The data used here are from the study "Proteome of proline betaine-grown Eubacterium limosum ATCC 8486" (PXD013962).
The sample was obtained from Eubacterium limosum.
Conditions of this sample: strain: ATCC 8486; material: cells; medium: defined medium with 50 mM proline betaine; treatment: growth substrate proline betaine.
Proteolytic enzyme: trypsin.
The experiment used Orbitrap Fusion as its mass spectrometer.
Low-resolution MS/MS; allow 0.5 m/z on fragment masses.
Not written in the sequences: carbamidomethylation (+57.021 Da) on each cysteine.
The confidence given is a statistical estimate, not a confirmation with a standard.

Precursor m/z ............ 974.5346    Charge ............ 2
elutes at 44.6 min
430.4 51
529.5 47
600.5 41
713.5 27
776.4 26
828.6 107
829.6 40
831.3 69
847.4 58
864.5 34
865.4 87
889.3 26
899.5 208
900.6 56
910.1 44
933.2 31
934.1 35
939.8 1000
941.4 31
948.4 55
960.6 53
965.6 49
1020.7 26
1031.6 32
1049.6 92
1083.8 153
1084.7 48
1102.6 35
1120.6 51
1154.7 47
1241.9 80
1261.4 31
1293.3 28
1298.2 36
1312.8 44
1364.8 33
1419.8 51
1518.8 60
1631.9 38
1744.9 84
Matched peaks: y9+ = 899.5; y11+ = 1083.8; y8+ = 828.6; b10+ = 1049.6; b8+ = 865.4; b17+ = 1744.9; y13+ = 1241.9; b15+ = 1518.8; b8-H2O+ = 847.4; y9+ isotope = 900.6; b9-H2O+ = 960.6; y4+ = 430.4; b14+ = 1419.8; b11+ = 1120.6; prec-H2O++ = 965.6; y11+ isotope = 1084.7; y12+ = 1154.7; y5+ = 529.5; y14+ = 1312.8; y6+ = 600.5; y8+ isotope = 829.6; b16+ = 1631.9; b11-H2O+ = 1102.6; b10-H2O+ = 1031.6; y7+ = 713.5; b7-H2O+ = 776.4
Best hit: YITEEASALAADIAVLLGK
Match probability: 99%
PTMs: none | Monoisotopic mass: 1947.0565 Da | Error: -0.9 ppm | Intensity explained: 53% | Cleavages seen: 12 of 18 | Measured neutral mass: 1947.055 Da | Order taken from the database: Y1-E5, L9-A10, G18-K19